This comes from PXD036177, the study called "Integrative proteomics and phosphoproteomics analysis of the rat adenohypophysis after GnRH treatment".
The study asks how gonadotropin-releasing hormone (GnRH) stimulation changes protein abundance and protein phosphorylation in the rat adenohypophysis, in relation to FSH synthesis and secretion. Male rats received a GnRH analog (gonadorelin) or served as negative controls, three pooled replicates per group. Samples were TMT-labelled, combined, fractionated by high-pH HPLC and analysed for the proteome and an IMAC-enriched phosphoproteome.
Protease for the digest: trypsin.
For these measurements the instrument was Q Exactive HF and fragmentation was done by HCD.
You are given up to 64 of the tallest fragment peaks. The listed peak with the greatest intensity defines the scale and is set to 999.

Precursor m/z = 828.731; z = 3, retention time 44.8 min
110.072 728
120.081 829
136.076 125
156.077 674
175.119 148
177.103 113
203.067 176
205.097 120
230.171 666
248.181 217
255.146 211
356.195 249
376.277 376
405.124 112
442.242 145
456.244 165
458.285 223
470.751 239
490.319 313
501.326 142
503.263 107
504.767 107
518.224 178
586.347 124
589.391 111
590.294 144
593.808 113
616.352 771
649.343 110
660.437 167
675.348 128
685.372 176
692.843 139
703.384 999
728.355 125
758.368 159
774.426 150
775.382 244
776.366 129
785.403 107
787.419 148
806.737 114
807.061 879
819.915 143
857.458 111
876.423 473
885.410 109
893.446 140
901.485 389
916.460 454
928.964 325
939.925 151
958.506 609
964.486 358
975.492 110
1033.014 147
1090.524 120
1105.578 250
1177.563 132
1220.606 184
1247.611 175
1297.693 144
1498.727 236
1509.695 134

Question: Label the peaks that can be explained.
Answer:
| m/z | ion |
|---|---|
| 703.384 | b5 |
| 120.081 | F immonium |
| 616.352 | b4 |
| 110.072 | H immonium |
| 156.077 | y1 |
| 230.171 | cleaved tag |
| 958.506 | b8 |
| 876.423 | y8 |
| 901.485 | b7 |
| 1105.578 | b9 |
| 356.195 | y3 |
| 775.382 | y7 |
| 255.146 | y2 |
| 1220.606 | b10 |
| 518.224 | internal-PTGFD |
| 685.372 | b5-H2O |
| 203.067 | internal-DS |
| 590.294 | y5 |
| 501.326 | b3 |
| 1509.695 | b13 |
| 1177.563 | y11 |
| 1090.524 | y10 |
| 205.097 | internal-GF |
| 177.103 | internal-GF-CO |
| 405.124 | internal-DSSD |
| 975.492 | y9 |
| 503.263 | y4 |

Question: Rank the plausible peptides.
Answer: [+229.1629]-TGLDSPTGFDSSDVTANSFTVH, probability 99%

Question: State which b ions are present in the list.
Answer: b3, b4, b5, b7, b8, b9, b10 and b13.